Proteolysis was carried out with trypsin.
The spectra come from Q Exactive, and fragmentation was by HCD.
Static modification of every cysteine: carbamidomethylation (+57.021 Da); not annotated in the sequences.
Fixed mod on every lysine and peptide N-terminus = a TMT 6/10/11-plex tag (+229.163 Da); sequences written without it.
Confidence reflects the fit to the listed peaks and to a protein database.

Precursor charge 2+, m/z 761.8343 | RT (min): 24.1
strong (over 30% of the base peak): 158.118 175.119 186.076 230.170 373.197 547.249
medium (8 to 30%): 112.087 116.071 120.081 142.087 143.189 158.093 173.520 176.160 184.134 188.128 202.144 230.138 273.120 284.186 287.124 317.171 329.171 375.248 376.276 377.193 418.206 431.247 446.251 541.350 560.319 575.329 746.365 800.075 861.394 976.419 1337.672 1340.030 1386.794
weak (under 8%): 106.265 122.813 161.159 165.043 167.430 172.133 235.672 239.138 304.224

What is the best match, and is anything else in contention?
SNWEDDEQDR, probability 99%

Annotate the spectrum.
y1 at 175.119; y3 at 418.206; y4 at 547.249; b2 at 431.247; b4 at 746.365; b5 at 861.394; b6 at 976.419; y1-NH3 at 158.093; y2-NH3 at 273.120; imm R-NH3 at 112.087; tag ion at 230.170